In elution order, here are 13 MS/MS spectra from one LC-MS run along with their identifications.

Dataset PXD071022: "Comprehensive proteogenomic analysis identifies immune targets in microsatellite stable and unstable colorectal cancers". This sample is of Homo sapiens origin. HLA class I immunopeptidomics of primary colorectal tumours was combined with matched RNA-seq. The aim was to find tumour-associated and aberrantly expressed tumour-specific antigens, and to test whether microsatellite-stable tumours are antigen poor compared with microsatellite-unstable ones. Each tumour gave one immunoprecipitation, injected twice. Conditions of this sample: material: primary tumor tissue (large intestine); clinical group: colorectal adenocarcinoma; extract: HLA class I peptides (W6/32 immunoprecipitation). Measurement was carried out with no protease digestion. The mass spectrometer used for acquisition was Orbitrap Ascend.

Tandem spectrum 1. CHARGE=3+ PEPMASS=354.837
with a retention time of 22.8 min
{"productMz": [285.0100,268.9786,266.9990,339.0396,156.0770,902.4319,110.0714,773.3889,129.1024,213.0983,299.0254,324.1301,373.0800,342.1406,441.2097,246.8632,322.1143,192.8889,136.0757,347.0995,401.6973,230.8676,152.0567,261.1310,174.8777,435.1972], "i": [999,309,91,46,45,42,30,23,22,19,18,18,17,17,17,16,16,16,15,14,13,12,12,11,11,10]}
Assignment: NEHLQVEGH (good, 90%)
Ion assignments: y1 156.0770, Imm-H 110.0714, y2 213.0983, y3-H2O 324.1301, y3 342.1406, y4 441.2097, y7-NH3 2+ 401.6973

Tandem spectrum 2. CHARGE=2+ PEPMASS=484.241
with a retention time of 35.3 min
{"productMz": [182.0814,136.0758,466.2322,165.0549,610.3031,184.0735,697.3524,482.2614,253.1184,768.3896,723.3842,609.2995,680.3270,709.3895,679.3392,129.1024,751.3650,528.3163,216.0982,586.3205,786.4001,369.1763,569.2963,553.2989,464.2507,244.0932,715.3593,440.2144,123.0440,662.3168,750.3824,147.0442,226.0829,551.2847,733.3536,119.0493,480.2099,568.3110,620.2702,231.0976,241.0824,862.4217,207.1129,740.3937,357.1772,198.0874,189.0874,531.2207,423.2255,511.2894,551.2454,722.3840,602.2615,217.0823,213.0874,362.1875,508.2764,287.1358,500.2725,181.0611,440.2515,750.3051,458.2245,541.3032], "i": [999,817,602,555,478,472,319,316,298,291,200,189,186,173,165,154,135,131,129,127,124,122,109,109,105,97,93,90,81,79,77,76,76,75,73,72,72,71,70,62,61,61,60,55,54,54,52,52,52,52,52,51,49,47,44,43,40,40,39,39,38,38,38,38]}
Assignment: EEKLSQAY (firm, 99%)
Ion assignments: y1 182.0814, Imm-Y 136.0758, b6-H2O 697.3524, b4-H2O 482.2614, y2 253.1184, b7-H2O 768.3896, y6 709.3895, b7 786.4001, b3-H2O 369.1763, b5-H2O 569.2963, b6 715.3593, a2 231.0976, b2-H2O 241.0824, internal-SQA 287.1358, b4 500.2725

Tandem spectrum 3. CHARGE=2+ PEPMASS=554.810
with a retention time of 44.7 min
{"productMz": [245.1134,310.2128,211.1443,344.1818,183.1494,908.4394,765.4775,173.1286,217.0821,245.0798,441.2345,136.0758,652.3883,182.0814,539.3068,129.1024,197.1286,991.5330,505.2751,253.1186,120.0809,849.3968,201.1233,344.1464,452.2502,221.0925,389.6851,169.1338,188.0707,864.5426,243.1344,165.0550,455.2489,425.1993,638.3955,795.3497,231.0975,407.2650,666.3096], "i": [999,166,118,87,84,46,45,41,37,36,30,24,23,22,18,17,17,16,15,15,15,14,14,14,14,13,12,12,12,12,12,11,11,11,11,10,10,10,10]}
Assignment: DEVLIRHQV (good, 90%)
Ion assignments: y6 765.4775, a2 217.0821, b2 245.0798, y5 652.3883, y4 539.3068, b8 991.5330, b3 344.1464, y7 864.5426

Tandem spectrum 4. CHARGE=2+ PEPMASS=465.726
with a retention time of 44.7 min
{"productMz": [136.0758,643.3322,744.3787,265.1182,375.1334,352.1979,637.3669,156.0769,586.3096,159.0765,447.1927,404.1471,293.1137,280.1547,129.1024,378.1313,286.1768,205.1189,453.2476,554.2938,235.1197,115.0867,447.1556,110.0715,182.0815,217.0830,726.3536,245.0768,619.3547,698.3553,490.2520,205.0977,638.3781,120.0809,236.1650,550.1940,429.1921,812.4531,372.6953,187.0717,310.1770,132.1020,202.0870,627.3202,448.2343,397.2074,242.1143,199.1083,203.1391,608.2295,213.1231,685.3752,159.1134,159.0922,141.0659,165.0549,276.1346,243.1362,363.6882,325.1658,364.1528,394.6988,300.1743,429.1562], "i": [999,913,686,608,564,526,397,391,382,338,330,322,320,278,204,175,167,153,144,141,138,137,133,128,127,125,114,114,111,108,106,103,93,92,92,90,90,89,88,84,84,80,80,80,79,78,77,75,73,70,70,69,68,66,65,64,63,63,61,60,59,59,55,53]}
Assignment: DATGPRGAW (firm, 98%)
Ion assignments: y6 643.3322, y7 744.3787, y5 586.3096, a2 159.0765, b8 726.3536, a8 698.3553, y1 205.0977, y7 2+ 372.6953, b2 187.0717, Imm-W 159.0922, y2 276.1346, y7-H2O 2+ 363.6882
Probable co-eluting peptide: YEALTPVH (2+, m/z 465.24): y1 156.0769, b2 293.1137, y3 352.1979, b3 364.1528, y4 453.2476, y6 637.3669

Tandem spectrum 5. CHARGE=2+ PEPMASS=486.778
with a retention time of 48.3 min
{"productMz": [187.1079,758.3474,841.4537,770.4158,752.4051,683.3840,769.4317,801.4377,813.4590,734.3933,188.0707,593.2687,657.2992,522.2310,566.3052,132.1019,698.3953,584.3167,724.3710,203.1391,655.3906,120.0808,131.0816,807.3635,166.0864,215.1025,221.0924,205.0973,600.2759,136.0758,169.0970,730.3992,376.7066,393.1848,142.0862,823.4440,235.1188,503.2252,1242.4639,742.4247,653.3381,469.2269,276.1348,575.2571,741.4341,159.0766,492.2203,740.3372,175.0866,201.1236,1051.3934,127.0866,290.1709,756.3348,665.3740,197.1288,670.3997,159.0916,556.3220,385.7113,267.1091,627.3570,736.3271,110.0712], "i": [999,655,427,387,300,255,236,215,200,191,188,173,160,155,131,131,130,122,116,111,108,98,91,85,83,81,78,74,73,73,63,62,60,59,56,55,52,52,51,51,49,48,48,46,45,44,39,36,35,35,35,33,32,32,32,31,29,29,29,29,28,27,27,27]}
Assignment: EVRAGAVSAL (good, 90%)
Ion assignments: b9 841.4537, b8 770.4158, b8-H2O 752.4051, b7 683.3840, a9 813.4590, b6-H2O 566.3052, y1 132.1019, b6 584.3167, y2 203.1391, a7 655.3906, b8-H2O 2+ 376.7066, b9-H2O 823.4440, a8 742.4247, a2 201.1236, y3 290.1709, b7-H2O 665.3740, a6 556.3220, b8 2+ 385.7113
Probable co-eluting peptide: DVTGPHEAF (2+, m/z 486.72): y1 166.0864, b2 215.1025, y4 503.2252, y5 600.2759, y6 657.2992, b7 736.3271, y7 758.3474, b8 807.3635

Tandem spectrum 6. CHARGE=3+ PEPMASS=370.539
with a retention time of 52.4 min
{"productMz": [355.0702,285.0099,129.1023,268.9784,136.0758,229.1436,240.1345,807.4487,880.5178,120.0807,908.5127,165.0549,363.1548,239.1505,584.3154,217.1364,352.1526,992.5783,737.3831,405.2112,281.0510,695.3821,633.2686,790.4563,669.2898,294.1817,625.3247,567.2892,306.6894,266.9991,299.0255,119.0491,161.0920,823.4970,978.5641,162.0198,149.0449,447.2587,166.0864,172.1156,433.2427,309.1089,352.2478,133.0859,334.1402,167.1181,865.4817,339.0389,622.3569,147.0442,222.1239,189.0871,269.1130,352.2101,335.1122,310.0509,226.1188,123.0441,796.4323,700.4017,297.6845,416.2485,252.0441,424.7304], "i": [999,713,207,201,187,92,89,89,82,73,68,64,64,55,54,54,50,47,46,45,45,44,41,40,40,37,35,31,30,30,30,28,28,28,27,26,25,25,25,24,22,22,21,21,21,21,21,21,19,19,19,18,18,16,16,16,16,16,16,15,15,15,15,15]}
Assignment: MIKDSIQKF (good, 90%)
Ion assignments: Imm-F 120.0807, a2 217.1364, y6 737.3831, y3-NH3 405.2112, y2 294.1817, y8 978.5641, y1 166.0864, y7 2+ 433.2427, y7 865.4817, y5 622.3569, y7-NH3 2+ 424.7304

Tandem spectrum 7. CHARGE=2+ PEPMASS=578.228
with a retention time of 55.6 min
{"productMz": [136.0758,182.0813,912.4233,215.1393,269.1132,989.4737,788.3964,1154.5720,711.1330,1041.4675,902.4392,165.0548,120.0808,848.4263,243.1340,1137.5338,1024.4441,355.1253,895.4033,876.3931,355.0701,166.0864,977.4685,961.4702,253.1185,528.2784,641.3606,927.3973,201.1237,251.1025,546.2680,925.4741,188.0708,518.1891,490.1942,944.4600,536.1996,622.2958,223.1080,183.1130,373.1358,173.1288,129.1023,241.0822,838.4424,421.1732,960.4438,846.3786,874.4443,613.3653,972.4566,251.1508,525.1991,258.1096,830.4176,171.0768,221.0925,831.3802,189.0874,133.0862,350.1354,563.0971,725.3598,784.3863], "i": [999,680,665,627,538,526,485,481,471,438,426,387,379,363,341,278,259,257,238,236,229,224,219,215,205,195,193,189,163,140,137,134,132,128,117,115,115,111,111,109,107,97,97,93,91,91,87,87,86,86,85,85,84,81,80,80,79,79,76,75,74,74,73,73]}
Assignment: EENYYSTSY (firm, 99%)
Ion assignments: Imm-Y 136.0758, y1 182.0813, y2 269.1132, b3-H2O 355.1253, y2-H2O 251.1025, b4-H2O 518.1891, b4 536.1996, b3 373.1358, b2-H2O 241.0822
Probable co-eluting peptide: IEERIM[+15.9949]NSF (2+, m/z 577.78): y1 166.0864, b2 243.1340, y2 253.1185, b4 528.2784, b5 641.3606, b6 788.3964, b7 902.4392, y7 912.4233, b8 989.4737, y8 1041.4675

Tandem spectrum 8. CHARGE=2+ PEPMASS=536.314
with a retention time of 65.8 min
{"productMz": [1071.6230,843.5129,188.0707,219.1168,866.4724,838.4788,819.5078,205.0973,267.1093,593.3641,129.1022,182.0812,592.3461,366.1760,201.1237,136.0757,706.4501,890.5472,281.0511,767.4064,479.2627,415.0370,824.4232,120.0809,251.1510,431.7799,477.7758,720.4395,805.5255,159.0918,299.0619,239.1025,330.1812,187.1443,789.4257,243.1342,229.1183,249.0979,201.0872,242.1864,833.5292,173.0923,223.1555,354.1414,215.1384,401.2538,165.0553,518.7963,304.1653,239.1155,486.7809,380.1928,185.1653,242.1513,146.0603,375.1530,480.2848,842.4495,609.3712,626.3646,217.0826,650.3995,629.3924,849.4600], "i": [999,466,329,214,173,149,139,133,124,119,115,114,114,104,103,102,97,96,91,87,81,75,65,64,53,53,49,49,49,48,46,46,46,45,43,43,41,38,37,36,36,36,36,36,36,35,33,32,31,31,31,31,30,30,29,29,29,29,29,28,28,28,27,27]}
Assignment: VEHILKIGY (good, 95%)
Ion assignments: p 1071.6230, y7 843.5129, y5 593.3641, y1 182.0812, b5 592.3461, b3 366.1760, a2 201.1237, Imm-Y 136.0757, y6 706.4501, b8 890.5472, b4 479.2627, y8-H2O 2+ 477.7758, b6 720.4395, a7 805.5255, y2 239.1025, b2 229.1183, b7 833.5292, y8 2+ 486.7809, internal-EHI 380.1928, y4 480.2848

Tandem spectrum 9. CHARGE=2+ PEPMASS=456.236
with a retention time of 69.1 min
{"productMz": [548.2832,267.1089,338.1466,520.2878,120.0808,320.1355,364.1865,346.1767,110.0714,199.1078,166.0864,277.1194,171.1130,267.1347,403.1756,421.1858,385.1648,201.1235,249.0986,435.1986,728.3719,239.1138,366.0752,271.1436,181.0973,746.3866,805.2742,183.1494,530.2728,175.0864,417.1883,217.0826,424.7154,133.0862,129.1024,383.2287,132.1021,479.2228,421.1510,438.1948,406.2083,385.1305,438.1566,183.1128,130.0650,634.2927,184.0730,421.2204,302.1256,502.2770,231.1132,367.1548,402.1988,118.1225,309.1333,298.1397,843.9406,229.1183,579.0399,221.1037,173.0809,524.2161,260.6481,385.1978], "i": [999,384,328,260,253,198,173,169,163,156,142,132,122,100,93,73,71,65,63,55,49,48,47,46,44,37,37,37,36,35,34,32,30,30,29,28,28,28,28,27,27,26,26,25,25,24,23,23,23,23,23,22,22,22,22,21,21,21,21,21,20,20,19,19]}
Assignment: HEAPIPTF (firm, 99%)
Ion assignments: b5 548.2832, b2 267.1089, b3 338.1466, a5 520.2878, Imm-F 120.0808, b3-H2O 320.1355, y3 364.1865, y3-H2O 346.1767, Imm-H 110.0714, internal-PT 199.1078, y1 166.0864, internal-PT-CO 171.1130, y2 267.1347, b2-H2O 249.0986, b4 435.1986, b7-H2O 728.3719, a2 239.1138, internal-PT-H2O 181.0973, b7 746.3866, b5-H2O 530.2728, b4-H2O 417.1883, internal-EAP 298.1397

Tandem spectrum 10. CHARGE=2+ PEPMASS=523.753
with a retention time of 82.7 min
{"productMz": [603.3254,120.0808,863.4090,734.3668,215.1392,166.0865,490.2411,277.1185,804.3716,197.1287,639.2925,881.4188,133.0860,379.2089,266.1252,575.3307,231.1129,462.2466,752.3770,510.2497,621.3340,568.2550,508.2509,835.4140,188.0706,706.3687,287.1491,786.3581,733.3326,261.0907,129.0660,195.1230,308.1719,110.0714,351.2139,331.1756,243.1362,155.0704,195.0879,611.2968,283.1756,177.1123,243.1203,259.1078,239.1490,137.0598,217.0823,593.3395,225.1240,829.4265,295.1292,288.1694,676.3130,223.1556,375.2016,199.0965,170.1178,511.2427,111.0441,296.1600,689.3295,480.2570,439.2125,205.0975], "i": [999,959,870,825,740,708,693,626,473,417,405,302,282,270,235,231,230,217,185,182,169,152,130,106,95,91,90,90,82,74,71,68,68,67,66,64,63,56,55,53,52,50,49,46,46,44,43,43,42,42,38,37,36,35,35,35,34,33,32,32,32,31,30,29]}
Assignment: EIAGHIMEF (firm, 99%)
Ion assignments: b6-H2O 603.3254, Imm-F 120.0808, b8-H2O 863.4090, b7-H2O 734.3668, a2 215.1392, y1 166.0865, b5-H2O 490.2411, y2-H2O 277.1185, y7 804.3716, b8 881.4188, internal-IAGH 379.2089, internal-AGH 266.1252, b7 752.3770, b6 621.3340, b5 508.2509, y7-H2O 786.3581, y6 733.3326, internal-ME 261.0907, internal-AG 129.0660, internal-GHI 308.1719, Imm-H 110.0714, b2 243.1362, internal-GH 195.0879, a6 593.3395, b2-H2O 225.1240, y2 295.1292, y5 676.3130, b3-H2O 296.1600, a5 480.2570, internal-GHIM 439.2125

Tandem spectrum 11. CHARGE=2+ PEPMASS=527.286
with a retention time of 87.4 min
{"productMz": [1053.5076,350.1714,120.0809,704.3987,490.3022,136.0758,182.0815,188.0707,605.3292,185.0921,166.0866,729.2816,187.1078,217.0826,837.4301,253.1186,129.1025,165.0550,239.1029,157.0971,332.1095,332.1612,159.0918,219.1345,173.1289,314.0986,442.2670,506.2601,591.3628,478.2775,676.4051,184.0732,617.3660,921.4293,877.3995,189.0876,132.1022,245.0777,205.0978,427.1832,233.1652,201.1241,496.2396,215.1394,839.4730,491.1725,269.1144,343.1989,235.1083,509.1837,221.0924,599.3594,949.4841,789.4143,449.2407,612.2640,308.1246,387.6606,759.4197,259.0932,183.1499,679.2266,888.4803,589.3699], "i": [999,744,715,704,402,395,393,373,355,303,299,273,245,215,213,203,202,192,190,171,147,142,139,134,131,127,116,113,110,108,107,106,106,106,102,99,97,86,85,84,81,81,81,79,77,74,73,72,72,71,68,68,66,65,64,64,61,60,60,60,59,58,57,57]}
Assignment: DVKYVVPSF (firm, 99%)
Ion assignments: y3 350.1714, Imm-F 120.0809, b6 704.3987, internal-VKYV 490.3022, Imm-Y 136.0758, b5 605.3292, y1 166.0866, a2 187.1078, y2 253.1186, y3-H2O 332.1612, b4 506.2601, a6 676.4051, y7 839.4730, b3 343.1989, y2-H2O 235.1083, y4 449.2407, b8 888.4803

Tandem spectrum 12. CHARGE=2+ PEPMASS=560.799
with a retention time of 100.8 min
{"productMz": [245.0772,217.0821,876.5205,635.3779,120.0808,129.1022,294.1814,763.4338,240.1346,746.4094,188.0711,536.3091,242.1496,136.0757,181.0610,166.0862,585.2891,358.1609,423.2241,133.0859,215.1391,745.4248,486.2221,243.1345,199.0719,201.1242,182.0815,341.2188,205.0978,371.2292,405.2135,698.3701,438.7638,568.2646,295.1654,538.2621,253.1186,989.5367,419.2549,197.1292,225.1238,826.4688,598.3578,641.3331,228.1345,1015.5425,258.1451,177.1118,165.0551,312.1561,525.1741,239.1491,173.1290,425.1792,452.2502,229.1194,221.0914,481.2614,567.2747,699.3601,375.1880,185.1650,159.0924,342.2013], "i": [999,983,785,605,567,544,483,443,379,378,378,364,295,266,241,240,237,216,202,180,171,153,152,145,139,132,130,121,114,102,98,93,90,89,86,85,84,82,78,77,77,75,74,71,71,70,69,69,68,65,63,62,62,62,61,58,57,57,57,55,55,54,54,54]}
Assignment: DELQVLEKF (firm, 99%)
Ion assignments: b2 245.0772, a2 217.0821, y7 876.5205, y5 635.3779, Imm-F 120.0808, y2 294.1814, y6 763.4338, internal-EK-H2O 240.1346, y6-NH3 746.4094, y4 536.3091, internal-LQ 242.1496, y1 166.0862, b5 585.2891, b3 358.1609, y3 423.2241, internal-EL-CO 215.1391, y6-H2O 745.4248, b4 486.2221, internal-EL 243.1345, internal-LQV 341.2188, internal-LEK 371.2292, y3-H2O 405.2135, b6 698.3701, y7 2+ 438.7638, b5-NH3 568.2646, internal-EL-H2O 225.1238, internal-QV 228.1345, internal-EK 258.1451, b5-H2O 567.2747, internal-VLE 342.2013

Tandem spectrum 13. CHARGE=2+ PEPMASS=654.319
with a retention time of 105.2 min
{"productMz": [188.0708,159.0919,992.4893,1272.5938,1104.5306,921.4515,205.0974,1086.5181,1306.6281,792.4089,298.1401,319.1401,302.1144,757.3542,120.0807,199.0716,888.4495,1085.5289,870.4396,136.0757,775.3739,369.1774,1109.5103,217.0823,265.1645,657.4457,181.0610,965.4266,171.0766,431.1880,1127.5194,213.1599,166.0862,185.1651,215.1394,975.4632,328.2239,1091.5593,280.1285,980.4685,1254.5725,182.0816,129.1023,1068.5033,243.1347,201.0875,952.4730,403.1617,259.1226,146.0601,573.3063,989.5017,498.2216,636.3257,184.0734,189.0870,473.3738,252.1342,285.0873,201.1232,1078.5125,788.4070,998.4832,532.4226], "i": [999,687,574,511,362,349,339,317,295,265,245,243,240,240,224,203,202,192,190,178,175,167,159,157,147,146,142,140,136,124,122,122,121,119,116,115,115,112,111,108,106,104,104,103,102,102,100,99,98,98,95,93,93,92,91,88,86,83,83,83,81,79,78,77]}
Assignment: ESVAEKMLTNW (firm, 99%)
Ion assignments: Imm-W 159.0919, y8 992.4893, y7 921.4515, y1 205.0974, b10-NH3 1086.5181, y6 792.4089, b3-H2O 298.1401, y2 319.1401, y2-NH3 302.1144, b7-H2O 757.3542, b2-H2O 199.0716, b8 888.4495, b10-H2O 1085.5289, b8-H2O 870.4396, b7 775.3739, b4-H2O 369.1774, b2 217.0823, internal-LT 215.1394, y8-NH3 975.4632, y9 1091.5593, internal-AE 201.0875, y3-NH3 403.1617, b9 989.5017, b5-H2O 498.2216, a2 189.0870